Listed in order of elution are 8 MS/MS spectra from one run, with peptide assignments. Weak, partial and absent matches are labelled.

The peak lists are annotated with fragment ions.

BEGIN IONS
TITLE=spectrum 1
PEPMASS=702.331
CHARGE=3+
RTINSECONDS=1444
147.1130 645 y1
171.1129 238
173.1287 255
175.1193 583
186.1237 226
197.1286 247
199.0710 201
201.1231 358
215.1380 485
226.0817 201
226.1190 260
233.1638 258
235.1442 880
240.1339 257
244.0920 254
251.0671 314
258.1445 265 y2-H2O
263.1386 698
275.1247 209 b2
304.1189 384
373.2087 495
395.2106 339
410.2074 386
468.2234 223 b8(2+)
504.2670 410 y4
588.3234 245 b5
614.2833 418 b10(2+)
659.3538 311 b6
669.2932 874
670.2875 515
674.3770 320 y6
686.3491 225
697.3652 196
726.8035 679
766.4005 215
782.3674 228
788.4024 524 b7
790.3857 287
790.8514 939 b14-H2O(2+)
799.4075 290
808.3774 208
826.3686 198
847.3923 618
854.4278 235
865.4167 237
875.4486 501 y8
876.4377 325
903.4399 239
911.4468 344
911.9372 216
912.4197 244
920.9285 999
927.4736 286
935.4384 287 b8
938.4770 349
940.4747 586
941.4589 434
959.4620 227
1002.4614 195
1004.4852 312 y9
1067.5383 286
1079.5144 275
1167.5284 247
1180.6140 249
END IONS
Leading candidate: HHITVAEM(ox)YESNAVDLEK as its M+3 isotope
P(correct): 0.50
Close rivals: HHITVAEM(ox)YESN(deam)AVDLEK as its M+2 isotope (0.45)
Deamidation and a 13C precursor both add about 1 Da.

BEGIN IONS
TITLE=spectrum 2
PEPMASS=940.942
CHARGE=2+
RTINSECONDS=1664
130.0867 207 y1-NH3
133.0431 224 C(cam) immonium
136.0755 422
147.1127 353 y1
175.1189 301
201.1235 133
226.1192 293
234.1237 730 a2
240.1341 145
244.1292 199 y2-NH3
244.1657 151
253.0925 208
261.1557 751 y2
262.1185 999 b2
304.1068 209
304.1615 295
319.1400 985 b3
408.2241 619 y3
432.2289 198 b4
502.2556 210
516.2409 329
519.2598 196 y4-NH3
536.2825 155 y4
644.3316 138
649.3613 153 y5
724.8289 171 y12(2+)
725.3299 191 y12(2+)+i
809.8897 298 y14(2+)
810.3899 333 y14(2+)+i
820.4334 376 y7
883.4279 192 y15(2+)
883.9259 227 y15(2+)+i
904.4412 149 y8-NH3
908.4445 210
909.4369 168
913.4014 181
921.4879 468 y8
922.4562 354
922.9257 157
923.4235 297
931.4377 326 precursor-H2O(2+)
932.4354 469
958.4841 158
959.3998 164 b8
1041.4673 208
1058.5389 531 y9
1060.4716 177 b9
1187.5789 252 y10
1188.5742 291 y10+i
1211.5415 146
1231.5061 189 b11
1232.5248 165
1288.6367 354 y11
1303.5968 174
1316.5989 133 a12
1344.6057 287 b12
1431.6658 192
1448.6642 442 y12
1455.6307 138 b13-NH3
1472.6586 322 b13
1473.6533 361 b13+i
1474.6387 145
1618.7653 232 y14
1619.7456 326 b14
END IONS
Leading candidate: NFGLC(cam)TEHTGNLQFNK as its M+1 isotope
P(correct): 0.99

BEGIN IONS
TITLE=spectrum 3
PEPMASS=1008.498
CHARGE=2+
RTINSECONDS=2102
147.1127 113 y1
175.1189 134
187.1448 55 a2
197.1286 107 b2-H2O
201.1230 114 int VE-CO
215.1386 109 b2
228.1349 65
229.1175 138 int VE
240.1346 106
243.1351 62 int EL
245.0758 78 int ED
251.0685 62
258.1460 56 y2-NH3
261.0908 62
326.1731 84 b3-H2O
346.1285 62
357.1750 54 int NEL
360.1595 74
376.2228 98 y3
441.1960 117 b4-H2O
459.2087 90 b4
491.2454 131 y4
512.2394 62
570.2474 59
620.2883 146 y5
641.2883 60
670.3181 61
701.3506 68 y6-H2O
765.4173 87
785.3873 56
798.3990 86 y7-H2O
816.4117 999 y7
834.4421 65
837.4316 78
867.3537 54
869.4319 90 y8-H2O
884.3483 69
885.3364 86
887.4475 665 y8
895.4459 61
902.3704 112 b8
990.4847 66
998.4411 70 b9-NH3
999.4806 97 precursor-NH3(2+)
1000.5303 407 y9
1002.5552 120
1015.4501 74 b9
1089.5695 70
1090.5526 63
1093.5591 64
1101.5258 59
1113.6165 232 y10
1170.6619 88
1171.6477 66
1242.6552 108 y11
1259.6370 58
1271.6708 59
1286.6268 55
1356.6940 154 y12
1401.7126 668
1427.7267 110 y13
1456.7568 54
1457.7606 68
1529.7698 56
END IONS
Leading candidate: LTEDEANELLAPVEDTQK as its M+1 isotope
P(correct): 0.99

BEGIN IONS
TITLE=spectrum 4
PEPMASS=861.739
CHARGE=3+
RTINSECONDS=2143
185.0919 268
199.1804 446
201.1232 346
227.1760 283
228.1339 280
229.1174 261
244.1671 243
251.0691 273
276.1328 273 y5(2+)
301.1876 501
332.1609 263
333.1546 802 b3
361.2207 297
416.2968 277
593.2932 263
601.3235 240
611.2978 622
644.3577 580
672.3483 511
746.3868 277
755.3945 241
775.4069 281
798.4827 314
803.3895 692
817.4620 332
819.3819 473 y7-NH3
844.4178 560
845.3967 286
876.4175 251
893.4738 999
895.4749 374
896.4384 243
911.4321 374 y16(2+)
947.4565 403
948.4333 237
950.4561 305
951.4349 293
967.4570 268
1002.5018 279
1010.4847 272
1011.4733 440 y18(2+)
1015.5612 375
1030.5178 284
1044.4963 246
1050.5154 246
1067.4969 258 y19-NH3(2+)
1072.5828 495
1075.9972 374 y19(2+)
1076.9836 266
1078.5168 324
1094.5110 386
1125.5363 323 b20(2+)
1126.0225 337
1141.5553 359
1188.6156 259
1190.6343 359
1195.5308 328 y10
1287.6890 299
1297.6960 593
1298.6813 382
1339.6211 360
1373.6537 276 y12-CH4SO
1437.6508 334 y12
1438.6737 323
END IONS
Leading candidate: FGQVEEAAEAIELTEEERAM(ox)EGK as its M+1 isotope
P(correct): 0.90

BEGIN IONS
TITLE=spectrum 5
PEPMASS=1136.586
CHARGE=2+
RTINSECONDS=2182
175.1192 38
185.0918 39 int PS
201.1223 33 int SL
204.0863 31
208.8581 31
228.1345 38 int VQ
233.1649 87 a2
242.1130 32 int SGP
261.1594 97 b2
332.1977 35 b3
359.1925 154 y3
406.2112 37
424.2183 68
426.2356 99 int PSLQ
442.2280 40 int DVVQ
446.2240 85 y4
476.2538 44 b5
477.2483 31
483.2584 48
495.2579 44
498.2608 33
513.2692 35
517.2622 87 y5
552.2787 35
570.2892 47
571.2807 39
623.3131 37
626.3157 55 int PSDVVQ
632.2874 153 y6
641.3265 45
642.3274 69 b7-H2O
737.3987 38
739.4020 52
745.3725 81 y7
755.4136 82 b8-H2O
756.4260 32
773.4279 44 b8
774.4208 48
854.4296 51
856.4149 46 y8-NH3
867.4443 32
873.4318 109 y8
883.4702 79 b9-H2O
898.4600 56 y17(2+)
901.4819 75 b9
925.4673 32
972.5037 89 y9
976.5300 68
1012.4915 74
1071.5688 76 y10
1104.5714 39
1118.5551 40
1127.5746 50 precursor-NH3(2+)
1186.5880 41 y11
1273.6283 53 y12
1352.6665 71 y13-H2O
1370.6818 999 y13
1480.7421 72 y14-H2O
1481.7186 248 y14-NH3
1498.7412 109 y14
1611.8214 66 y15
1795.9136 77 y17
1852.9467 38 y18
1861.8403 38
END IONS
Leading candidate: FLASGPSLQPSDVVQIDASPDK as its M+1 isotope
P(correct): 0.99

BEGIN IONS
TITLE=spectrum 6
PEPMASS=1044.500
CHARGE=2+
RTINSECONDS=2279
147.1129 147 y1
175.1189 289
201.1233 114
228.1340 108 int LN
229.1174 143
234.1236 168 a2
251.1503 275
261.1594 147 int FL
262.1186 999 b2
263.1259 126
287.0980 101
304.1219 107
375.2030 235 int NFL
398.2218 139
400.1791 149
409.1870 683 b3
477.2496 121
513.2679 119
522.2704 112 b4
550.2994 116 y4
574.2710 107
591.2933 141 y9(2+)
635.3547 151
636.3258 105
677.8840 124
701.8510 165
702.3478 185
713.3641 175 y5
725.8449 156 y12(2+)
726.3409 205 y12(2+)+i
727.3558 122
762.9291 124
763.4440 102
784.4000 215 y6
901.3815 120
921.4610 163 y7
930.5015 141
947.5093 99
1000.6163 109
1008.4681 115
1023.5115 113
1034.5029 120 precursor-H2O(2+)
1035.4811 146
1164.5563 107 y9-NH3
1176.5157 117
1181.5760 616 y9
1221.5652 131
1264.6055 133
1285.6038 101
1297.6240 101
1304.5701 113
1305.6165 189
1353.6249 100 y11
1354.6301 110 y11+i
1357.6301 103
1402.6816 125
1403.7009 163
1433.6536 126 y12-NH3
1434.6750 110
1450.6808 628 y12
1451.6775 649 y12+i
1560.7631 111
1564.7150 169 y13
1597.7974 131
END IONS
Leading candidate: FNFLNPGDPYHAYFQQK as its M+2 isotope
P(correct): 0.99

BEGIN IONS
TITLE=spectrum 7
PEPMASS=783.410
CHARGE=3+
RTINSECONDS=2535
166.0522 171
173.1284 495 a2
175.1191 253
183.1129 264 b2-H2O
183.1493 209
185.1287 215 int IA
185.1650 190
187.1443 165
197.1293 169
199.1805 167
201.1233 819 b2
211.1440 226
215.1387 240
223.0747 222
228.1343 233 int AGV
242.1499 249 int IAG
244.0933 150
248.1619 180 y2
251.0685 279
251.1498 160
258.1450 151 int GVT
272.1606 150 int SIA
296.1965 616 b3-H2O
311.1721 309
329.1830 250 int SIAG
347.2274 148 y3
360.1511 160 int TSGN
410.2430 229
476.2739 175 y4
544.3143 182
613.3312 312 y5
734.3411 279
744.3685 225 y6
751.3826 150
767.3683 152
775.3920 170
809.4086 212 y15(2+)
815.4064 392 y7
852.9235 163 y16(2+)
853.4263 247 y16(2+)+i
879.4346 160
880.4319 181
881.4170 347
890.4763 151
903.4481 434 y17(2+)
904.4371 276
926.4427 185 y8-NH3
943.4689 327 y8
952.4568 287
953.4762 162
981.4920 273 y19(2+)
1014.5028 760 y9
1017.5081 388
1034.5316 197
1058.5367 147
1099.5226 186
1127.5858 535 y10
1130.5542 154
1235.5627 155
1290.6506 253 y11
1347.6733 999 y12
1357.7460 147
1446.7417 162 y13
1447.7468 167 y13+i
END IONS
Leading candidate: ISIAGVTSGNVGYLAQAMHEVTK as its M+2 isotope
P(correct): 0.99

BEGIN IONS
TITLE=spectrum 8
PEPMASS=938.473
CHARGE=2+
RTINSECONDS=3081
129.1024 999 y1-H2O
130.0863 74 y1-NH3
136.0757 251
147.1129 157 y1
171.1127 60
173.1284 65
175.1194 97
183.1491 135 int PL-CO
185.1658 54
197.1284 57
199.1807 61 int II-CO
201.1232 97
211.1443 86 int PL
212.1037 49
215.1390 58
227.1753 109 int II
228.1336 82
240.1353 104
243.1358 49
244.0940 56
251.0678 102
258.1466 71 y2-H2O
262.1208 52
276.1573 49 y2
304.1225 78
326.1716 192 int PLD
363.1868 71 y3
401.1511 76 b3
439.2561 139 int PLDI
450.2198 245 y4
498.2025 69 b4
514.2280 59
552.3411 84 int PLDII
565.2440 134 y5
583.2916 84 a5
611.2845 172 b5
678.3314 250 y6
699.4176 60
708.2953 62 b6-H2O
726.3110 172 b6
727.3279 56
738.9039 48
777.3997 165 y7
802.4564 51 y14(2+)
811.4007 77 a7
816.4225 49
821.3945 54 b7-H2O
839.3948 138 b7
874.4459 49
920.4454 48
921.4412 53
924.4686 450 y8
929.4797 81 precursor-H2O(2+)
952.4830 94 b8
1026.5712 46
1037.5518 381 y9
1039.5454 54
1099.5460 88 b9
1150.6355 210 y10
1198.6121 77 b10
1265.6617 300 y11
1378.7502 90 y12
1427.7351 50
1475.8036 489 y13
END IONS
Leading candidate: C(pyrocam)EKPLDIIFVLDSSEK
P(correct): 0.75

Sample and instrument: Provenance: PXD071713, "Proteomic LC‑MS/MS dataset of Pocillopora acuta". The sample comes from Pocillopora acuta. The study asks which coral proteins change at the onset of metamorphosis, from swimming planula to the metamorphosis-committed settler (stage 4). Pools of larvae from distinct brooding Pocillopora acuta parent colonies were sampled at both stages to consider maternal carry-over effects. Recorded for this sample: material: whole larvae (pool of 10); time: planula larva. The protease here was trypsin. The spectra come from Q Exactive HF, and fragmentation was by HCD.